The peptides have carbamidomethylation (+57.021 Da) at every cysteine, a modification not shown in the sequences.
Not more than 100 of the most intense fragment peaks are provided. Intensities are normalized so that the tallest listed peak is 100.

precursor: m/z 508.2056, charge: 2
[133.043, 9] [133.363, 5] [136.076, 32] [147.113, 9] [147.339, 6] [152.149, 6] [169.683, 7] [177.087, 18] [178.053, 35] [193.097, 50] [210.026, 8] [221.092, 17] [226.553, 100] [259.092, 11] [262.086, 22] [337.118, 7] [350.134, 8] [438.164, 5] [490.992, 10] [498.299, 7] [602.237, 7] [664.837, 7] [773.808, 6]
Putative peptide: GYEEVTCSA
Est. probability: 99%
Formula: C41H62N10O18S
Monoisotopic mass: 1014.3964 Da
Share of listed intensity explained: 38%
Backbone bonds with an ion: 5 of 8
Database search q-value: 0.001
Neutral mass: 1014.397 Da
Fragment matches:
193.097,a2
136.076,Imm-Y
177.087,y2
221.092,b2
133.043,Imm-C(cam)
350.134,b3
337.118,y3
438.164,y4

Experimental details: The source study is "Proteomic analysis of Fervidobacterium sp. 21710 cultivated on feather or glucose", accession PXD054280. Recorded for this sample: organism: Fervidobacterium sp; strain: DSM 21710; genome: CP126500. The protease here was trypsin. The instrument used was Orbitrap Exploris 480.